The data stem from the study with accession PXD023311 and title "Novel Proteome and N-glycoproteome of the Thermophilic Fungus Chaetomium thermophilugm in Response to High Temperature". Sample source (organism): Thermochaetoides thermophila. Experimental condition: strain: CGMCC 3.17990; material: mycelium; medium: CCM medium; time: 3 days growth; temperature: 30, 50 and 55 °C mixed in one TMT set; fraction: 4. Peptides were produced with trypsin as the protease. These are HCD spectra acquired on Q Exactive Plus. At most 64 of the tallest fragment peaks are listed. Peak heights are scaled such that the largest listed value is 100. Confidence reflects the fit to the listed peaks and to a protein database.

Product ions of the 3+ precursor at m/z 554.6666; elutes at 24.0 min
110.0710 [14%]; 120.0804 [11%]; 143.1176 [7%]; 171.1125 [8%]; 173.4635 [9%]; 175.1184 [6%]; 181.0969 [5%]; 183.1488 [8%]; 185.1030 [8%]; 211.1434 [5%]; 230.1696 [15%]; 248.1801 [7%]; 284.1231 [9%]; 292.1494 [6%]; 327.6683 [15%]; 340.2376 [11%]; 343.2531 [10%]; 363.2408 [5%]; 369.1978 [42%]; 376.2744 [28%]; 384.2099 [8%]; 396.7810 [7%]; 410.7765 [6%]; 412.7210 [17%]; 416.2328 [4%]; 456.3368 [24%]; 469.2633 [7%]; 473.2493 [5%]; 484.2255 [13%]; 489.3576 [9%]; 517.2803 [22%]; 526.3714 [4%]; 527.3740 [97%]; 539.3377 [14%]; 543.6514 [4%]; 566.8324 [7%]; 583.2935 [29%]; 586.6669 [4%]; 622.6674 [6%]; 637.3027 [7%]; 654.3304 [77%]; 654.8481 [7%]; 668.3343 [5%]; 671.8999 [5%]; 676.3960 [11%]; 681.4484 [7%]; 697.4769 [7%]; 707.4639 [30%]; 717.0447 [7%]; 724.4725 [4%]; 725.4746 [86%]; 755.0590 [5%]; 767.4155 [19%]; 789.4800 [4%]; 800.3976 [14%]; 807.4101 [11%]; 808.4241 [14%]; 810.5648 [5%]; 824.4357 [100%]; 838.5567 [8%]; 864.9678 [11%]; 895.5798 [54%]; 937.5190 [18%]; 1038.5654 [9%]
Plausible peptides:
#1 (tmt)-LLAPTIGIAVDH(cam)R (very likely, 90%)
PTMs: a TMT 6/10/11-plex tag on the N-terminus and carbamidomethylation on H12 | Chemical formula: C72[13C]4H129N20[15N]O20 | Theoretical neutral mass: 1660.9827 Da | Matched intensity: 73% | Observed mass: 1660.978 Da
Identified fragments:
110.0710 [14%] [H immonium]; 120.0804 [11%] [?]; 143.1176 [7%] [int IG-CO]; 171.1125 [8%] [int IG]; 173.4635 [9%] [?]; 175.1184 [6%] [y1]; 181.0969 [5%] [?]; 183.1488 [8%] [?]; 185.1030 [8%] [y2++]; 211.1434 [5%] [?]; 230.1696 [15%] [whole tag]; 248.1801 [7%] [?]; 284.1231 [9%] [?]; 292.1494 [6%] [y4++]; 327.6683 [15%] [y5++]; 340.2376 [11%] [?]; 343.2531 [10%] [b1]; 363.2408 [5%] [?]; 369.1978 [42%] [y2]; 376.2744 [28%] [?]; 384.2099 [8%] [y6++]; 396.7810 [7%] [?]; 410.7765 [6%] [?]; 412.7210 [17%] [y7++]; 416.2328 [4%] [?]; 456.3368 [24%] [b2]; 469.2633 [7%] [y8++]; 473.2493 [5%] [?]; 484.2255 [13%] [y3]; 489.3576 [9%] [?]; 517.2803 [22%] [?]; 526.3714 [4%] [?]; 527.3740 [97%] [b3]; 539.3377 [14%] [?]; 543.6514 [4%] [?]; 566.8324 [7%] [?]; 583.2935 [29%] [y4]; 586.6669 [4%] [?]; 622.6674 [6%] [?]; 637.3027 [7%] [y5-NH3]; 654.3304 [77%] [y5]; 654.8481 [7%] [?]; 668.3343 [5%] [?]; 671.8999 [5%] [?]; 676.3960 [11%] [?]; 681.4484 [7%] [?]; 697.4769 [7%] [a5]; 707.4639 [30%] [b5-H2O]; 717.0447 [7%] [?]; 724.4725 [4%] [?]; 725.4746 [86%] [b5]; 755.0590 [5%] [?]; 767.4155 [19%] [y6]; 789.4800 [4%] [?]; 800.3976 [14%] [?]; 807.4101 [11%] [y7-NH3]; 808.4241 [14%] [?]; 810.5648 [5%] [a6]; 824.4357 [100%] [y7]; 838.5567 [8%] [b6]; 864.9678 [11%] [?]; 895.5798 [54%] [b7]; 937.5190 [18%] [y8]; 1038.5654 [9%] [y9]